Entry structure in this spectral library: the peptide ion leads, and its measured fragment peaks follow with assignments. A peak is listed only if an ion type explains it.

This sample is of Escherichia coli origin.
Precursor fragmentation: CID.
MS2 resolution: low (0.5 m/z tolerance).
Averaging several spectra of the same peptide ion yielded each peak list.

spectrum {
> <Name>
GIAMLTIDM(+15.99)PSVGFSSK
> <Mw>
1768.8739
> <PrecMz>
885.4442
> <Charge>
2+
|| Peak m/z || I || Ion ||
|| 321.20 || 0.10 || y3 ||
|| 373.20 || 0.06 || b4 ||
|| 486.20 || 0.07 || b5 ||
|| 525.30 || 0.33 || y5 ||
|| 526.20 || 0.05 || y5 iso1 ||
|| 587.30 || 0.12 || b6 ||
|| 624.30 || 0.09 || y6 ||
|| 672.40 || 0.03 || a7 ||
|| 700.30 || 0.15 || b7 ||
|| 790.30 || 0.06 || y8-H2O ||
|| 800.50 || 0.09 || y15²⁺ ||
|| 808.30 || 1.00 || y8 ||
|| 815.20 || 0.08 || b8 ||
|| 944.30 || 0.29 || b9-H2O ||
|| 945.40 || 0.18 || b9-H2O iso1 ||
|| 955.40 || 0.46 || y9 ||
|| 956.30 || 0.22 || y9 iso1 ||
|| 962.50 || 0.13 || b9 ||
|| 1052.50 || 0.04 || y10-H2O ||
|| 1070.40 || 0.84 || y10 ||
|| 1071.40 || 0.51 || y10 iso1 ||
|| 1128.50 || 0.09 || b11-H2O ||
|| 1183.40 || 0.39 || y11 ||
|| 1184.50 || 0.21 || y11 iso1 ||
|| 1227.40 || 0.12 || b12-H2O ||
|| 1284.40 || 0.35 || y12 ||
|| 1397.80 || 0.13 || y13 ||
|| 1431.60 || 0.07 || b14-H2O ||
|| 1432.50 || 0.06 || b14-H2O iso1 ||
|| 1449.50 || 0.13 || b14 ||
|| 1450.60 || 0.05 || b14 iso1 ||
|| 1536.80 || 0.05 || b15 ||
|| 1623.60 || 0.04 || b16 ||
}
ID confidence: 99%

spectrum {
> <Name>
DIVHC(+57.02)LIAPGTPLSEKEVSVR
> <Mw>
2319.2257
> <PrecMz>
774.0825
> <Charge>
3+
|| Peak m/z || I || Ion ||
|| 460.30 || 0.11 || y4 ||
|| 465.10 || 0.09 || b4 ||
|| 572.50 || 0.56 || y10²⁺ ||
|| 589.30 || 0.15 || y5 ||
|| 623.00 || 0.08 || y11²⁺ ||
|| 625.20 || 0.16 || b5 ||
|| 626.30 || 0.05 || b5 iso1 ||
|| 651.30 || 0.04 || y12²⁺ ||
|| 665.30 || 1.00 || y18³⁺ ||
|| 691.00 || 0.38 || y13-H2O²⁺ ||
|| 698.30 || 0.29 || y19³⁺ ||
|| 700.00 || 0.95 || y13²⁺ ||
|| 717.40 || 0.16 || y6 ||
|| 718.40 || 0.05 || y6 iso1 ||
|| 726.40 || 0.19 || y14-H2O²⁺ ||
|| 735.60 || 0.77 || y14²⁺ ||
|| 738.30 || 0.22 || b6 ||
|| 739.40 || 0.11 || b6 iso1 ||
|| 792.10 || 0.09 || y15²⁺ ||
|| 846.30 || 0.07 || y7 ||
|| 848.60 || 0.37 || y16²⁺ ||
|| 851.40 || 0.31 || b7 ||
|| 852.40 || 0.10 || b7 iso1 ||
|| 922.30 || 0.56 || b8 ||
|| 923.30 || 0.20 || b8 iso1 ||
|| 928.30 || 0.45 || y17²⁺ ||
|| 931.10 || 0.05 || b17²⁺ ||
|| 933.30 || 0.15 || y8 ||
|| 997.10 || 0.25 || y18²⁺ ||
|| 1143.50 || 0.24 || y10 ||
|| 1144.40 || 0.13 || y10 iso1 ||
|| 1177.40 || 0.06 || b11 ||
|| 1398.70 || 0.09 || y13 ||
|| 1399.70 || 0.06 || y13 iso1 ||
}
ID confidence: 99%

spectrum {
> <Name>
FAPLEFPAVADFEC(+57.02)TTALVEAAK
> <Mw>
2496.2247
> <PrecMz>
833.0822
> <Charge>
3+
|| Peak m/z || I || Ion ||
|| 418.20 || 0.49 || y4 ||
|| 517.30 || 0.34 || y5 ||
|| 558.20 || 0.25 || b5 ||
|| 630.30 || 0.47 || y6 ||
|| 670.30 || 0.15 || y12²⁺ ||
|| 701.30 || 0.27 || y7 ||
|| 702.40 || 0.13 || y7 iso1 ||
|| 705.20 || 0.60 || b6 ||
|| 706.20 || 0.11 || b6 iso1 ||
|| 727.90 || 0.13 || y13²⁺ ||
|| 763.20 || 0.76 || y14²⁺ ||
|| 802.20 || 0.34 || y8 or b7 ||
|| 812.70 || 0.11 || y15²⁺ ||
|| 890.00 || 0.37 || b16-H2O²⁺ ||
|| 897.00 || 0.98 || y17²⁺ ||
|| 903.60 || 0.14 || y9 ||
|| 925.40 || 0.73 || b17-H2O²⁺ ||
|| 934.30 || 0.22 || b17²⁺ ||
|| 970.60 || 0.86 || y18²⁺ ||
|| 972.50 || 0.68 || b9 ||
|| 973.40 || 0.22 || b9 iso1 ||
|| 990.70 || 0.53 || b18²⁺ ||
|| 1035.00 || 0.09 || y19²⁺ ||
|| 1040.50 || 1.00 || b19²⁺ ||
|| 1063.30 || 0.17 || y10 ||
|| 1105.00 || 0.10 || b20²⁺ ||
|| 1140.30 || 0.31 || y21²⁺ or b21²⁺ ||
|| 1192.50 || 0.10 || y11 ||
|| 1305.50 || 0.10 || b12 ||
|| 1454.60 || 0.07 || y13 ||
}
ID confidence: 99%

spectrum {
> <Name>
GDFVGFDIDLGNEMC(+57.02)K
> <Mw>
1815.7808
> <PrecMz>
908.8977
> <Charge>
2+
|| Peak m/z || I || Ion ||
|| 307.10 || 0.08 || y2 ||
|| 320.20 || 0.06 || b3 ||
|| 391.10 || 0.07 || a4 ||
|| 419.10 || 0.10 || b4 ||
|| 438.20 || 0.16 || y3 ||
|| 458.20 || 0.12 || b5-H2O ||
|| 476.30 || 0.07 || b5 ||
|| 549.30 || 0.07 || y4-H2O ||
|| 567.30 || 0.16 || y4 ||
|| 605.30 || 0.10 || b6-H2O ||
|| 623.30 || 0.19 || b6 ||
|| 681.30 || 0.24 || y5 ||
|| 738.20 || 0.99 || y6 or b7 ||
|| 749.40 || 0.18 || y13²⁺ ||
|| 851.30 || 0.83 || y7 or b8 ||
|| 948.30 || 0.10 || b9-H2O or y8-H2O ||
|| 966.40 || 1.00 || y8 ||
|| 967.30 || 0.41 || y8 iso1 ||
|| 1079.40 || 0.72 || y9 ||
|| 1080.40 || 0.35 || y9 iso1 ||
|| 1118.40 || 0.09 || b11-H2O ||
|| 1119.40 || 0.06 || b11-H2O iso1 ||
|| 1136.60 || 0.13 || b11 ||
|| 1137.40 || 0.09 || b11 iso1 ||
|| 1176.40 || 0.05 || y10-H2O ||
|| 1194.50 || 0.65 || y10 ||
|| 1195.50 || 0.31 || y10 iso1 ||
|| 1250.50 || 0.10 || b12 ||
|| 1251.50 || 0.09 || b12 iso1 ||
|| 1341.60 || 0.22 || y11 ||
|| 1342.60 || 0.14 || y11 iso1 ||
|| 1362.50 || 0.09 || b13-NH3 ||
|| 1379.50 || 0.14 || b13 ||
|| 1381.60 || 0.09 || y12-NH3 ||
|| 1398.60 || 0.64 || y12 ||
|| 1399.50 || 0.42 || y12 iso1 ||
|| 1493.70 || 0.07 || b14-NH3 ||
|| 1510.50 || 0.11 || b14 ||
|| 1511.70 || 0.08 || b14 iso1 ||
|| 1670.60 || 0.12 || b15 ||
|| 1671.50 || 0.09 || b15 iso1 ||
}
ID confidence: 99%

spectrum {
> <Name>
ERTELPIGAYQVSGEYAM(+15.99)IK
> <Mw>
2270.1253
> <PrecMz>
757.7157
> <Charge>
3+
|| Peak m/z || I || Ion ||
|| 407.40 || 0.07 || y3 ||
|| 414.30 || 0.04 || y7²⁺ ||
|| 478.40 || 0.10 || y4 ||
|| 484.40 || 0.08 || b9²⁺ ||
|| 498.30 || 0.05 || b4-H2O ||
|| 516.40 || 0.07 || b4 ||
|| 562.30 || 0.08 || y10-H2O²⁺ ||
|| 565.90 || 0.13 || b10²⁺ ||
|| 611.40 || 0.07 || b5-H2O ||
|| 629.50 || 0.35 || b5 ||
|| 641.40 || 0.18 || y5 ||
|| 642.40 || 0.06 || y5 iso1 ||
|| 670.60 || 0.15 || b12-H2O²⁺ ||
|| 679.50 || 0.79 || b12²⁺ ||
|| 723.00 || 0.66 || b13²⁺ ||
|| 770.50 || 0.09 || y6 ||
|| 816.10 || 0.18 || b15²⁺ ||
|| 827.40 || 0.69 || y7 ||
|| 828.50 || 0.26 || y7 iso1 ||
|| 839.50 || 0.12 || b7 ||
|| 896.50 || 0.10 || b8 ||
|| 897.60 || 0.25 || b16²⁺ ||
|| 914.50 || 1.00 || y8 ||
|| 915.50 || 0.48 || y8 iso1 ||
|| 924.20 || 0.09 || b17-H2O²⁺ ||
|| 933.20 || 0.31 || b17²⁺ ||
|| 967.50 || 0.27 || b9 ||
|| 968.60 || 0.10 || b9 iso1 ||
|| 1006.70 || 0.16 || b18²⁺ ||
|| 1013.60 || 0.28 || y9 ||
|| 1014.50 || 0.17 || y9 iso1 ||
|| 1063.20 || 0.34 || b19²⁺ ||
|| 1130.60 || 0.09 || b10 ||
|| 1131.50 || 0.07 || b10 iso1 ||
|| 1141.50 || 0.11 || y10 ||
|| 1142.60 || 0.07 || y10 iso1 ||
}
ID confidence: 99%